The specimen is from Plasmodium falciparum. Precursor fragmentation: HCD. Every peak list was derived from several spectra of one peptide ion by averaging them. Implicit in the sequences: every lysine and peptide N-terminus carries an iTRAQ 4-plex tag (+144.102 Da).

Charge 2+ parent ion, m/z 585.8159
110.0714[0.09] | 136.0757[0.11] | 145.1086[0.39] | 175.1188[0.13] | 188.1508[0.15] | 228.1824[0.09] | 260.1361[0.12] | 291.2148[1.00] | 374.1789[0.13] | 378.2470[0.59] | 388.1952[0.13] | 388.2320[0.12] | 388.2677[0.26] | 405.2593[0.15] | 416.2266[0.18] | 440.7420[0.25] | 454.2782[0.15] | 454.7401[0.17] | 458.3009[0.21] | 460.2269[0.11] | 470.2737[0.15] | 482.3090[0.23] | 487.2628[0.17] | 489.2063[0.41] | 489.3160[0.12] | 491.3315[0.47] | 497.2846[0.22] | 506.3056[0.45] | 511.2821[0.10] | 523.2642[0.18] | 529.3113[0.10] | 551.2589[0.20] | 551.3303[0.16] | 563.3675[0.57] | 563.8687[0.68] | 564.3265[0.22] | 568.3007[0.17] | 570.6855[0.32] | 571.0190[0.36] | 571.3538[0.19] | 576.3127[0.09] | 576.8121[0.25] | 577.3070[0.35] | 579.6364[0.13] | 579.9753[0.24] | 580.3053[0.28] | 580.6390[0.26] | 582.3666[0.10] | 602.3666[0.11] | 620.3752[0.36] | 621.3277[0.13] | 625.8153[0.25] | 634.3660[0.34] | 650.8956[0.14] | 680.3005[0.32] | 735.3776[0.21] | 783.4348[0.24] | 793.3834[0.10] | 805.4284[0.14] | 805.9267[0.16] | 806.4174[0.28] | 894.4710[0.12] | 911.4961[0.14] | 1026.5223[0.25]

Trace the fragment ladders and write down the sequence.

Precursor neutral mass is 1169.617 Da (m/z 585.8159, charge state 2+).

From the C-terminus, the y series, with water plus one proton (19.018) as its origin:
y1 291.2148: +272.1970 = K(+144.10)
y2 378.2470: +87.0322 = S
y3 491.3315: +113.0845 = L/I
y4 620.3752: +129.0437 = E
y5 783.4348: +163.0596 = Y
y6 911.4961: +128.0613 = Q
What remains between the final y ion and the whole peptide (MH+)? 259.13 = D with the terminal +144.10

From a start of one proton (1.007), the b ions read from the N-terminal end:
b1 260.1361: +259.1288 = D with the terminal +144.10
b2 388.1952: +128.0591 = Q
b3 551.2589: +163.0637 = Y
b4 680.3005: +129.0416 = E
b5 793.3834: +113.0829 = L/I
MH+ - H2O - last b ion: 359.23 = a gap (could be K(+144.10) + S, in either order)

The spectrum is assigned to DQYELSK, calculated mass 1169.617 Da. These steps cannot tell L from I.

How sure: almost certain, 99%
Labelled peaks:
291.2148	y1
378.2470	y2
491.3315	y3
145.1086	intact tag
620.3752	y4
577.3070	parent-NH3²⁺
680.3005	b4
576.8121	parent-H2O²⁺
783.4348	y5
551.2589	b3
523.2642	a3
911.4961	y6
388.1952	b2
260.1361	b1
894.4710	y6-NH3
602.3666	y4-H2O
136.0757	immonium Y
793.3834	b5